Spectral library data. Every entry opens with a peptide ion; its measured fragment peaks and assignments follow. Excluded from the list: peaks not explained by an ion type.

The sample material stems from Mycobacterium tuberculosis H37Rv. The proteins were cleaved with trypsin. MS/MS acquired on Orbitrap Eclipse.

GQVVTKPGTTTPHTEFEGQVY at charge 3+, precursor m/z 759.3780
[136.076,2330] immonium Y
[169.061,2551] b2-17
[182.081,4922] y1
[186.087,5703] b2
[230.150,1962] internal TK
[281.150,3213] y2
[285.156,4971] b3
[329.219,740] internal VTK
[356.230,584] a4
[384.225,2007] b4
[467.263,505] b5-18
[485.273,1930] b5
[613.367,446] b6
[652.852,480] b13^2+
[703.379,621] b14^2+
[767.899,1860] b15^2+
[832.922,692] b16-17^2+
[841.434,1685] b16^2+
[841.931,2223] b16^2+ isotope
[896.950,1181] b17-18^2+
[905.954,5352] b17^2+
[925.458,631] b18-18^2+
[934.466,3857] b18^2+
[989.489,1453] b19-18^2+
[998.493,10000] b19^2+
[1039.518,448] b20-17^2+
[1048.028,815] b20^2+
[1304.692,474] b13
Match confidence: 99%

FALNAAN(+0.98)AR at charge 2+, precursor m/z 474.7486
[120.081,10000] immonium F
[158.092,2111] y1-17
[175.119,6064] y1
[191.118,6094] a2
[219.113,3528] b2
[228.134,739] internal LN
[246.156,8267] y2
[361.186,727] y3
[432.219,1371] y4
[446.243,684] b4
[503.261,3181] y5
[600.272,1343] y6-17
[617.303,8999] y6
[713.365,1234] y7-17
[730.388,6318] y7
[801.422,2151] y8
Match confidence: 99%

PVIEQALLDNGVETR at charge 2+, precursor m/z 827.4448
[169.134,7739] a2
[175.119,2063] y1
[197.129,10000] b2
[243.134,1508] internal IE
[258.109,1432] internal EQ
[276.167,2040] y2
[310.214,3462] b3
[329.145,772] internal EQA
[371.192,1166] internal IEQ
[405.211,1078] y3
[439.257,2729] b4
[442.231,873] internal IEQA
[561.299,1091] y5
[567.315,1743] b5
[610.356,726] a6
[620.344,689] b6-18
[638.352,3115] b6
[675.343,5293] y6
[751.439,1573] b7
[790.371,6665] y7
[903.456,8857] y8
[999.507,741] y9-17
[1016.539,9517] y9
[1087.577,9648] y10
[1198.613,1979] y11-17
[1215.635,5366] y11
[1326.670,797] y12-18
[1344.675,7822] y12
[1457.759,3918] y13
Match confidence: 99%